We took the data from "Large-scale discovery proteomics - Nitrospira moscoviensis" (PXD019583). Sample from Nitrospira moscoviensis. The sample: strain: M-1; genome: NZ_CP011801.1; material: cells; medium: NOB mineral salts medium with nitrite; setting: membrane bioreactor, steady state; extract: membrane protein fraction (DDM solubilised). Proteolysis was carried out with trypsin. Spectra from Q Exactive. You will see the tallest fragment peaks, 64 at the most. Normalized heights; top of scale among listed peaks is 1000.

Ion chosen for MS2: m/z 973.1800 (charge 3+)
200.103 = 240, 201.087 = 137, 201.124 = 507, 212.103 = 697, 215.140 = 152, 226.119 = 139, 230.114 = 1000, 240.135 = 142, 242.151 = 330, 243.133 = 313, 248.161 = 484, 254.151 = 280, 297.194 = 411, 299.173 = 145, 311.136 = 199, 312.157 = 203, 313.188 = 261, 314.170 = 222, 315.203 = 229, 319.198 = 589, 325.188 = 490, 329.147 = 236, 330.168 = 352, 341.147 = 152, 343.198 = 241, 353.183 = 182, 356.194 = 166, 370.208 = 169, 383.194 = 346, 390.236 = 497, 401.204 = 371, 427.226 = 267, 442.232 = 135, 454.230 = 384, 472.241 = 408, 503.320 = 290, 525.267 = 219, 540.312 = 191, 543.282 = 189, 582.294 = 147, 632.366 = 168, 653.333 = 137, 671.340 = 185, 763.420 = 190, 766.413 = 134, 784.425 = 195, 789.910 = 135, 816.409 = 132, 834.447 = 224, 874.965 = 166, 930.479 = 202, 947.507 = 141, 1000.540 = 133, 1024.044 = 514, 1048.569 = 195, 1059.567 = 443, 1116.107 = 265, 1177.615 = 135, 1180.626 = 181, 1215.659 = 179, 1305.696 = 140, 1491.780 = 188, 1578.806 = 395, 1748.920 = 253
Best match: AASLEAQLAGLQGISGEKETLAM(ox)ELAATK (90%)
Molecular formula: C124H213N33O45S; Backbone bonds with an ion: 11 of 28; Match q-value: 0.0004; Protein match: Putative Outer membrane protein, OmpA/MotB family (NITMOv2_0198, A0A0K2G6R5); Protein positions: 210-238; Protein's organism: Nitrospira moscoviensis; Observed mass: 2916.518 Da
Annotated peaks:
248.161	y2
319.198	y3
390.236	y4
503.320	y5
632.366	y6
230.114	b3
343.198	b4
472.241	b5
543.282	b6
671.340	b7
784.425	b8
212.103	b3-18
325.188	b4-18
454.230	b5-18
525.267	b6-18
653.333	b7-18
766.413	b8-18
1578.806	b17-18
315.203	a4
242.151	int LAG
299.173	int GLQ
311.136	int EAQ-18
312.157	int SLE-18
313.188	int AQL
314.170	int LEA
329.147	int EAQ
330.168	int SLE
356.194	int GLQG
370.208	int QLAG
401.204	int ASLE
442.232	int LEAQ